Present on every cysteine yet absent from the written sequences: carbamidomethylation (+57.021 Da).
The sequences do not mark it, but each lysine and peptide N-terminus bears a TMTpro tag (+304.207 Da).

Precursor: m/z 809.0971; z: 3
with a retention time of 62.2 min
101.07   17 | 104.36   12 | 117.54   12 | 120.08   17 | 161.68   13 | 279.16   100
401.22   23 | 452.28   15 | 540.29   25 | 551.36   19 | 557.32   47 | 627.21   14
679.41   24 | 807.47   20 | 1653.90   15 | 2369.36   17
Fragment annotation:
557.32 → y4
279.16 → y4(2+)
452.28 → b1
551.36 → b2
679.41 → b3
807.47 → b4
540.29 → y4-NH3
101.07 → imm(Q)
120.08 → imm(F)
Suggested sequence: FVQQLLELFDSEDPRER (probable)
Mods: only the fixed ones; Chemical formula: C102[13C]7H170N26[15N]2O34; Monoisotopic mass: 2424.2610 Da; Intensity explained: 73%; Bond coverage: 5 of 16; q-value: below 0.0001; Organism: Mus musculus; Precursor neutral mass: 2424.269 Da; Order taken from the database: L5-D13, P14-R17

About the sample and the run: The sample derives from Mus musculus. Sample details: material: medial prefrontal cortex. enzyme=trypsin. MS used: Orbitrap Fusion Lumos.